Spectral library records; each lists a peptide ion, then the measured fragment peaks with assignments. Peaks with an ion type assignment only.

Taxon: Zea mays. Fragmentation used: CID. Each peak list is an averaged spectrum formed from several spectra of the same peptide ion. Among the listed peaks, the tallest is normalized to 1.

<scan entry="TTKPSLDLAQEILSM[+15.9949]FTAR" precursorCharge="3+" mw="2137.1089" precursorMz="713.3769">
<mz>331.193 421.208 494.271 528.281 592.802 597.307 641.300 642.296 649.349 649.842 664.328 728.329 743.387 777.415 841.413 856.468 927.490 954.500 1055.557 1083.530 1184.596</mz>
<intensity>0.09 0.17 0.06 0.24 0.35 0.16 0.29 0.12 0.17 0.16 0.23 0.86 0.26 0.17 1.00 0.26 0.29 0.32 0.14 0.28 0.18</intensity>
<assignment>"b3" "y7^2" "y4" "b10^2" "b11^2" "y10-H2O^2" "y5" "y5 isotope" "b12^2" "b12^2 isotope" "y6-CH4SO" "y6" "b7" "y7-CH4SO" "y7" "b8" "b9" "y8" "b10" "y9" "b11"</assignment>
</scan>
Assignment confidence: high

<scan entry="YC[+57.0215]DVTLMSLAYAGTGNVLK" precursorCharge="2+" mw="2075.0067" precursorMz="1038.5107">
<mz>324.094 439.120 510.194 530.320 538.188 621.223 631.369 639.234 688.389 724.320 734.305 752.317 759.426 865.343 883.355 922.487 952.381 970.392 993.523 1065.465 1083.465 1106.605 1154.504 1193.636 1324.680 1437.761</mz>
<intensity>0.28 0.92 0.42 0.24 0.67 0.40 0.26 0.59 0.96 0.26 0.57 0.61 0.97 0.21 0.50 0.96 0.21 0.21 1.00 0.23 0.16 0.45 0.20 0.77 0.39 0.15</intensity>
<assignment>"b2" "b3" "a4" "y5" "b4" "b5-H2O" "y6" "b5" "y7" "a6" "b6-H2O" "b6" "y8" "b7-H2O" "b7" "y9" "b8-H2O" "b8" "y10" "b9-H2O" "b9" "y11" "b10" "y12" "y13" "y14"</assignment>
</scan>
Assignment confidence: high

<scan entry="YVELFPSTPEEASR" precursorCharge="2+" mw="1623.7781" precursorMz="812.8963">
<mz>235.139 263.134 342.197 390.195 392.175 477.263 487.225 489.262 505.258 560.759 624.330 652.324 681.821 688.316 749.375 789.361 876.393 973.445 1120.514 1233.598</mz>
<intensity>0.04 0.05 0.03 0.04 0.27 0.06 0.06 0.04 0.29 0.06 0.17 0.30 0.05 0.12 0.02 0.04 0.07 1.00 0.22 0.05</intensity>
<assignment>"a2" "b2" "int VEL" "int ELF" "b3" "a4" "y9^2" "int VELF" "b4" "y10^2" "a5" "b5" "y12^2" "y6" "b6" "y7" "y8" "y9" "y10" "y11"</assignment>
</scan>
Assignment confidence: high

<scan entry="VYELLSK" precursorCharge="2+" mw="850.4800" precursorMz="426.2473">
<mz>234.139 347.221 406.189 460.308 572.344 589.350 752.416</mz>
<intensity>0.14 0.19 0.23 0.30 1.00 0.73 0.82</intensity>
<assignment>"y2" "y3" "int YEL" "y4" "y5-NH3" "y5" "y6"</assignment>
</scan>
Assignment confidence: high